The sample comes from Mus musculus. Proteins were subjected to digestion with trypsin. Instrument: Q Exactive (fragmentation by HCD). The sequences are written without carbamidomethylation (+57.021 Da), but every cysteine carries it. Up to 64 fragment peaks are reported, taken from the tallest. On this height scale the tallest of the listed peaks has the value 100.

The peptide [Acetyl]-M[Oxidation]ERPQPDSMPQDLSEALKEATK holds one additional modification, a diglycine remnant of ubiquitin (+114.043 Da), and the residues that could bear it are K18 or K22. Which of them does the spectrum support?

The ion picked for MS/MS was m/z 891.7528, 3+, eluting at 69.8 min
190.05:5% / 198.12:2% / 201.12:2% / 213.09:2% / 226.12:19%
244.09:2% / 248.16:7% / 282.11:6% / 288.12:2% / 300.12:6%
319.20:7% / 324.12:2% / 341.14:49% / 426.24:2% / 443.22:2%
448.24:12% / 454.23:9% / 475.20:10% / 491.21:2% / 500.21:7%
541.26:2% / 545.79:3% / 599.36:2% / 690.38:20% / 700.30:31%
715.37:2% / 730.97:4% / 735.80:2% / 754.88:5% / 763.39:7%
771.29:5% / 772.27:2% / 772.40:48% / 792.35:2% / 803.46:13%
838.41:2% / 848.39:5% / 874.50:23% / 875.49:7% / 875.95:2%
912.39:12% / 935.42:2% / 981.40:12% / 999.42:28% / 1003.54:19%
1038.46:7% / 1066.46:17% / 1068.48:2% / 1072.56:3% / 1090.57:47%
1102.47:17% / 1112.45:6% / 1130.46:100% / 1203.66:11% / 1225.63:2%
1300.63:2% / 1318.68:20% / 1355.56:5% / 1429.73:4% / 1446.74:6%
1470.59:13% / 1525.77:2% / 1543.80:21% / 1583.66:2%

On the basis of y2 at 248.16, y3 at 319.20 and y4 at 448.24, the site that fits is K18, not K22. The modified residue is K18: [Acetyl]-M[Oxidation]ERPQPDSMPQDLSEALK[GG]EATK.

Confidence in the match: 0.99
Assignments:
190.05 b1
198.12 int(PQ-CO)
201.12 int(LS)
213.09 int(PD)
226.12 int(PQ)
244.09 int(QD)
248.16 y2
282.11 int(PDS-H2O)
288.12 int(SEA)
300.12 int(PDS)
319.20 y3
341.14 int(QPD)
443.22 int(K[GG]EA)
448.24 y4
454.23 int(PQDL)
475.20 b3
491.21 b8-H2O++
500.21 b8++
541.26 int(PQDLS)
545.79 y9++
690.38 y5
700.30 b5
715.37 y12-NH3++
735.80 b12++
763.39 y13-H2O++
772.40 y13++
792.35 b13++
803.46 y6
848.39 b7-CH4SO
874.50 y7
912.39 b7
935.42 b8-CH4SO
981.40 b8-H2O
999.42 b8
1003.54 y8
1066.46 b9-CH4SO
1072.56 y9-H2O
1090.57 y9
1102.47 a9
1112.45 b9-H2O
1130.46 b9
1203.66 y10
1318.68 y11
1355.56 b11
1429.73 y12-NH3
1446.74 y12
1470.59 b12
1525.77 y13-H2O
1543.80 y13
1583.66 b13